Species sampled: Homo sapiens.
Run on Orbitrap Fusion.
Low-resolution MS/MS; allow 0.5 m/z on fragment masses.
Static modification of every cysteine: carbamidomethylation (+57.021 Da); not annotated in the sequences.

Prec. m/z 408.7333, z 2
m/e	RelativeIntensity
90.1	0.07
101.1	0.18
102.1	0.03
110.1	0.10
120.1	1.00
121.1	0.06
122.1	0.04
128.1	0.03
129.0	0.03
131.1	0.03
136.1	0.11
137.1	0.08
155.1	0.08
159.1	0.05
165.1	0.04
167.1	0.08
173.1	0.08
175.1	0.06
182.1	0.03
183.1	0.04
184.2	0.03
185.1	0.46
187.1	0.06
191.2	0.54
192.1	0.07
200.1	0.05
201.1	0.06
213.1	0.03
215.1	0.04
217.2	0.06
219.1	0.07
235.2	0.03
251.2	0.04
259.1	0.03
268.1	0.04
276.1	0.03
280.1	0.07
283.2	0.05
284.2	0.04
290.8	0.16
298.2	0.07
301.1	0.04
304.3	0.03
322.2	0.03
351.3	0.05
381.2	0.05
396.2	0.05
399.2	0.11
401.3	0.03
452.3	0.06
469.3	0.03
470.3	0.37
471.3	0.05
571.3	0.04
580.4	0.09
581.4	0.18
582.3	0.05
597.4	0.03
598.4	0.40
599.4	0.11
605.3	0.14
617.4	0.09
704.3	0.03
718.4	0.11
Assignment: AFQATLR[Label:13C(6)15N(4)] (very strong, 99%)
Intensity explained: 60%; Cleavages seen: 5 of 6; Organism: Homo sapiens; Precursor neutral mass: 815.452 Da; Residues the ladder does not order: A1-F2
Interpreted peaks:
120.1  imm F
185.1  y1+
191.2  a2+
201.1  b2-H2O+
219.1  b2+
290.8  y5-H2O++
298.2  y2+
381.2  y3-H2O+
399.2  y3+
452.3  y4-H2O+
470.3  y4+
471.3  y4+ iso1
580.4  y5-H2O+
581.4  y5-NH3+
582.3  y5-NH3+ iso1
598.4  y5+
599.4  y5+ iso1